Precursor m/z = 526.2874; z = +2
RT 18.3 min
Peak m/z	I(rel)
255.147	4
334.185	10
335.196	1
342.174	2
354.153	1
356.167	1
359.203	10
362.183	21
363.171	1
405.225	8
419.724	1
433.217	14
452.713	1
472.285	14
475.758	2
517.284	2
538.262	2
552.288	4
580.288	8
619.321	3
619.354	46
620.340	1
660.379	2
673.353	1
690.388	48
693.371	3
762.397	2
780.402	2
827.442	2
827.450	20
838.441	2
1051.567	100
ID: [Gln->pyro-Glu]-QLHAFLSPR
How sure: confident
PTMs: cyclisation to pyroglutamate on the N-terminus
Molecular formula: C49H74N14O12
Cleavages seen: 6 of 8
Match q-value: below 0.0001
Protein: Signal recognition particle protein (ffh, B2UPS9)
Location: 205-213
Organism: Akkermansia muciniphila
Residues whose order the peaks leave open: Q1-L2, P8-R9
Matched peaks: y(2)-NH3 (255.147), a(3) (334.185), y(3)-NH3 (342.174), y(3) (359.203), b(3) (362.183), y(7)-H2O²⁺ (405.225), b(4) (433.217), y(4) (472.285), precursor-H2O²⁺ (517.284), a(5) (552.288), b(5) (580.288), y(5) (619.354), y(6) (690.388), b(6) (693.371), b(7)-H2O (762.397), b(7) (780.402), y(7) (827.450), precursor (1051.567)

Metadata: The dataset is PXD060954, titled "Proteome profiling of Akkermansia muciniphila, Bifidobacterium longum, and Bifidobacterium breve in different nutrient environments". Material from Akkermansia muciniphila ATCC BAA-835 was analysed. Sample details: strain: ATCC BAA-835; treatment: monoculture; medium: BHI base medium; material: cell pellet; time: 24 h. Proteins were digested with trypsin. Spectrometer: timsTOF Pro.